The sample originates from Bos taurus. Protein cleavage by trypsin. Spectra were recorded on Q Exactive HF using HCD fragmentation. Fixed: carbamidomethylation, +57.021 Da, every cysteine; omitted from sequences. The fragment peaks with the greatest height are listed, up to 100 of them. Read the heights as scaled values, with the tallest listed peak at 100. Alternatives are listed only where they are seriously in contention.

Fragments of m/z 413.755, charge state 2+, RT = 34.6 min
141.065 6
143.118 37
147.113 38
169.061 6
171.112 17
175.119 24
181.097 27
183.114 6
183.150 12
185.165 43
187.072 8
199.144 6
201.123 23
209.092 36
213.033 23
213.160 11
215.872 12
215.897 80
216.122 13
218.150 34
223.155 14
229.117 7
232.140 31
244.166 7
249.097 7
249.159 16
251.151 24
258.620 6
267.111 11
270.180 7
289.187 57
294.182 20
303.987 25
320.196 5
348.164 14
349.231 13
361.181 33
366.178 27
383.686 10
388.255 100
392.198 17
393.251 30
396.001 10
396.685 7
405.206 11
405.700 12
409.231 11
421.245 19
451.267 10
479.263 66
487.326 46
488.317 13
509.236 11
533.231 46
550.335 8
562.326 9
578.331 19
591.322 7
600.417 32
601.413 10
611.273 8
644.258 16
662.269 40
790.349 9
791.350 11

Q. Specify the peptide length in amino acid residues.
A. Length: 8 residues.

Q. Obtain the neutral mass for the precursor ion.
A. Taking the proton mass 1.00728 off the m/z and then multiplying by 2 gives 825.495 Da.

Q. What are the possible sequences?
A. EPLVVAAK [0.99]

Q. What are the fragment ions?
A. 147.113 is y1 | 201.123 is y2-NH3 | 209.092 is b2-H2O | 218.150 is y2 | 244.166 is y5++ | 270.180 is internal VVA | 289.187 is y3 | 349.231 is y7++ | 388.255 is y4 | 421.245 is b4-H2O | 487.326 is y5